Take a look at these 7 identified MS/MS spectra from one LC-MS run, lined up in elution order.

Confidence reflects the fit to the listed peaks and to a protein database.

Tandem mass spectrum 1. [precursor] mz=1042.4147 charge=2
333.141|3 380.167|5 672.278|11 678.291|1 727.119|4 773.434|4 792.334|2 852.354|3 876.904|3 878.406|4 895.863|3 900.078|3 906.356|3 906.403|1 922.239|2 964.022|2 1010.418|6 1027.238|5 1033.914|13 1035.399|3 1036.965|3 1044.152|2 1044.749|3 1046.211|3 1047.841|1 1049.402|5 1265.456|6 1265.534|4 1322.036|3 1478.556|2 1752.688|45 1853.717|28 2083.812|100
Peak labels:
ion	m/z
y6	678.291
y7 +N	792.334
y9 +EN	1035.399
y11 +ET	1265.534
y15	1752.688
y16 +T	1853.717
b6	672.278
b9 +M[+15.9949]ET	1049.402
prec-CH4SO^2	1010.418
prec-NH3^2	1033.914
prec	2083.812
Match: TETPNEM[+15.9949]ETENNADDTEK
How sure: fairly confident
Mass error: -1.1 ppm
Bond coverage: 7 of 17
Order not fixed by the main ion series: T1-E2, P4-E6, E8-T9, E10-N11, A13-K18

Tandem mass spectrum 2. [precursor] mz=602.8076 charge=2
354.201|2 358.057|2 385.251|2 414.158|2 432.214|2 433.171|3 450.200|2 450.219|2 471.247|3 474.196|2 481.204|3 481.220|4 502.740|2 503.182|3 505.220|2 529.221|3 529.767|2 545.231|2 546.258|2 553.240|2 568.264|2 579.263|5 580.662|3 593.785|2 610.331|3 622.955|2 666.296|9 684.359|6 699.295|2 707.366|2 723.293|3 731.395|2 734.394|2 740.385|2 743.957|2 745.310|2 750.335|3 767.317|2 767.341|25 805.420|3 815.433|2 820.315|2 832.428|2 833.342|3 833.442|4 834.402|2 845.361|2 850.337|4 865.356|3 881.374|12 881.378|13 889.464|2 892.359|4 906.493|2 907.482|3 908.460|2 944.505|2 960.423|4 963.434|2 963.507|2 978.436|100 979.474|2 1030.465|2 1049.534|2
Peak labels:
ion	m/z
y4	450.219
y5 +E	579.263
y6 +S	666.296
y7 +T	767.341
y8 +N	881.378
y9 +P	978.436
y10^2 +I	546.258
y4-H2O	432.214
y9-H2O	960.423
y9-NH3^2	481.204
internal-PNTSE	529.221
Match: LIPNTSESESK
How sure: confident
Mass error: +1.9 ppm
Bond coverage: 7 of 10
Taxon: Plasmodium berghei
Order not fixed by the main ion series: S8-K11

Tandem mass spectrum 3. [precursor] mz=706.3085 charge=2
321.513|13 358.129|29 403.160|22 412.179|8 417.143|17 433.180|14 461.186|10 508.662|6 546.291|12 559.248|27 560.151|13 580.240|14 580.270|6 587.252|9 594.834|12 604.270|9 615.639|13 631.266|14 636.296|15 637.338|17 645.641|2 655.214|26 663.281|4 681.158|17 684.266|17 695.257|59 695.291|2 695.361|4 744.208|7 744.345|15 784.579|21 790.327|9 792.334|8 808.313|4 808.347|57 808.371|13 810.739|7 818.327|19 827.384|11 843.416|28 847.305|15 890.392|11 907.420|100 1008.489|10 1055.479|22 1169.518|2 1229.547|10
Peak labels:
ion	m/z
y4	580.240
y5 +D	695.257
y6 +L	808.347
y7 +V	907.420
y9 +DF	1169.518
b4	358.129
b6 +FV	604.270
y3-H2O	433.180
y5-CH4SO	631.266
y6-CH4SO	744.345
y6-H2O	790.327
y7-CH4SO	843.416
y7-NH3	890.392
b6-NH3	587.252
Match: GANDFVLDEM[+15.9949]ER
How sure: confident
Mass error: -4.3 ppm
Bond coverage: 6 of 11
Taxon: Plasmodium berghei
Order not fixed by the main ion series: G1-N3, E9-R12

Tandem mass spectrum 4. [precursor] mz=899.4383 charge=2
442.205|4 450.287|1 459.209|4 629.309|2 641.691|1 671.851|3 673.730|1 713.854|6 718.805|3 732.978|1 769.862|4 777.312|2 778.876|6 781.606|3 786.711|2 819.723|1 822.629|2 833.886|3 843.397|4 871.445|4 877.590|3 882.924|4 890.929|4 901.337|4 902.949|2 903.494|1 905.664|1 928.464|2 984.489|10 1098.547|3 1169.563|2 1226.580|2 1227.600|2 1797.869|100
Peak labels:
ion	m/z
y3 +KFR	450.287
y9	984.489
y10 +N	1098.547
y11 +A	1169.563
y12 +G	1226.580
y14^2 +SL	713.854
b4	459.209
b6 +LG	629.309
y15-NH3^2	769.862
y16-H2O^2	833.886
prec-NH3^2	890.929
prec	1797.869
Match: IEESLGANGSFAGDKFR
How sure: fairly confident
Mass error: -4.0 ppm
Bond coverage: 7 of 16
Taxon: Plasmodium berghei
Order not fixed by the main ion series: I1-E3, G9-D14, K15-R17

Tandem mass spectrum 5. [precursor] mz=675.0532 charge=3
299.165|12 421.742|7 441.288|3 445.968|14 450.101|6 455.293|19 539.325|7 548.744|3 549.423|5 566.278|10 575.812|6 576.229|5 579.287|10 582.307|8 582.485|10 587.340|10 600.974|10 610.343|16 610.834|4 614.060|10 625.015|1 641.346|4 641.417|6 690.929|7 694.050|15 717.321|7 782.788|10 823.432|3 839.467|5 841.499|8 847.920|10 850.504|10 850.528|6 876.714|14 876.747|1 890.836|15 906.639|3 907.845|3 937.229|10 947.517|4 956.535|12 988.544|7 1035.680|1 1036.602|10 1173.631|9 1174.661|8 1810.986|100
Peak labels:
ion	m/z
y7	841.499
y8 +F	988.544
y10 +GQ	1173.631
y17	1810.986
b5	455.293
b9	850.504
Match: IVGGKPAQVGQFPWQVAIK
How sure: fairly confident
Mass error: -1.8 ppm
Bond coverage: 5 of 18
Order not fixed by the main ion series: I1-V2, G3-K5, P6-V9, G10-Q11, P13-K19

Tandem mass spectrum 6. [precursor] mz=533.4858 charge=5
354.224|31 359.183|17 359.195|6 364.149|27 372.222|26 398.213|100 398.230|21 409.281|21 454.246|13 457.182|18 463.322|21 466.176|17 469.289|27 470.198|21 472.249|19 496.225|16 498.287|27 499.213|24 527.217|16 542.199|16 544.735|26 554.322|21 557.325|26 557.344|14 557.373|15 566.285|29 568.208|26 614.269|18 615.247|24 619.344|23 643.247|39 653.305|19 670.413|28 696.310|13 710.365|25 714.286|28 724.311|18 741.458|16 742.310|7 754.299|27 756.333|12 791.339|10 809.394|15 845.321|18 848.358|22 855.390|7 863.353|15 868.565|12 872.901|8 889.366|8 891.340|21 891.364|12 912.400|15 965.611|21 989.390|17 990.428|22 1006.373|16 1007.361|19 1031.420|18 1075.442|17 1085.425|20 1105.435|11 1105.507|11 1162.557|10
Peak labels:
ion	m/z
y3 +PQK	372.222
y5 +KG	557.344
y6 +L	670.413
y8 +VV	868.565
y9 +P	965.611
b3 +FLH	398.213
Match: FLHVPDTFEGHFDGVPVVLKGPQK
How sure: fairly confident
Mass error: +0.7 ppm
Bond coverage: 6 of 23
Order not fixed by the main ion series: F1-H3, V4-V15, K20-G21, P22-K24

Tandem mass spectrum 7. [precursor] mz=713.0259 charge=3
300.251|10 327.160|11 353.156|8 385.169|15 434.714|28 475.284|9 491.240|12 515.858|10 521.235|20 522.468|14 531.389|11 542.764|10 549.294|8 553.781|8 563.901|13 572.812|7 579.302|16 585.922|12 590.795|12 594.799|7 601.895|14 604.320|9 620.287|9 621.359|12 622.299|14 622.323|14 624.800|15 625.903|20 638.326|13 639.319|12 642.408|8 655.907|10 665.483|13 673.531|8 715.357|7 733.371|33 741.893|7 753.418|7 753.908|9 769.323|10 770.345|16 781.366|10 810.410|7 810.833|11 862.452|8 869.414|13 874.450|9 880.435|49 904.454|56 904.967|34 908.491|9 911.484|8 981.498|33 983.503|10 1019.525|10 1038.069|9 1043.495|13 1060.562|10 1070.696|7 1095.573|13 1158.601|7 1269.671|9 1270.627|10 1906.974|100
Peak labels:
ion	m/z
y4	475.284
y5 +E	604.320
y6 +E	733.371
y7 +F	880.435
y8 +Y	1043.495
y10 +LI	1269.671
y12^2 +HV	753.418
y13^2 +N	810.410
y15^2 +ST	904.454
y16 +V	1906.974
b7^2	385.169
b8^2 +V	434.714
b9 +L	981.498
y6-H2O	715.357
internal-TNH	353.156
Match: TEVSTNHVLIYFEELTNK
How sure: confident
Mass error: -8.4 ppm
Bond coverage: 12 of 17
Order not fixed by the main ion series: T1-E2, S4-T5, L15-K18

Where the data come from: The digestion used trypsin.